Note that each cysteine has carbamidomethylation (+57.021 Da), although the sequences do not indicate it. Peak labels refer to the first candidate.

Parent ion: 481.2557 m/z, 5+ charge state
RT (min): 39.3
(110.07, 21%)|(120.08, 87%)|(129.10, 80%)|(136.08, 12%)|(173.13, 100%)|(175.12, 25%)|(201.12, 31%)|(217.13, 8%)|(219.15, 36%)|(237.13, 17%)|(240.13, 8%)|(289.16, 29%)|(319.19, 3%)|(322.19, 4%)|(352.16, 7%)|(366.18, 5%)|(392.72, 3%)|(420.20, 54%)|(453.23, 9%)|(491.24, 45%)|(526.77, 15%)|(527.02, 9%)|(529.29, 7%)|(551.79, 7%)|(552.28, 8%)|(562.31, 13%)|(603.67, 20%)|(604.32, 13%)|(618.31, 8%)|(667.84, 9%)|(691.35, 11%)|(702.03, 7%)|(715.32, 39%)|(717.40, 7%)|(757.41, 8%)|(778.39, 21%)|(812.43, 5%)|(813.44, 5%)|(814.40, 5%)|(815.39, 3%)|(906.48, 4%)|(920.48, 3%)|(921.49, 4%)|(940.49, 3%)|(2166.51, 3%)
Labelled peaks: y1 = 175.12 | y2 = 289.16 | y3 = 420.20 | y4 = 491.24 | y5 = 604.32 | y6 = 691.35 | y7 = 778.39 | y8 = 906.48 | y11^2 = 618.31 | y12^2 = 667.84 | b2 = 201.12 | b5 = 552.28 | b7 = 812.43 | b8 = 940.49 | a2 = 173.13 | internal VH = 237.13 | internal VHD = 352.16 | internal HDL = 366.18 | imm(H) = 110.07 | imm(F) = 120.08
Peptide: SLVHDLFQKVEEAKSSLAMNR
ID confidence: secure
Modifications: none | Theoretical neutral mass: 2401.2424 Da | Matched intensity: 61% | Protein match: Structural maintenance of chromosomes protein 4 (SMC4, Q9NTJ3) | Position in protein: 574-594 | Neutral mass: 2401.242 Da

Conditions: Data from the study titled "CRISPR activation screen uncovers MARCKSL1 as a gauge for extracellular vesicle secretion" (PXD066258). Material from Homo sapiens was analysed. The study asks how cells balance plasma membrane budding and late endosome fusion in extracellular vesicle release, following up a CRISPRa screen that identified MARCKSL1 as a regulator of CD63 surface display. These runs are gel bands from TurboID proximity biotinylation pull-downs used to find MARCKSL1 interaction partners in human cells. The proteins had been digested by trypsin. Fragmentation | HCD.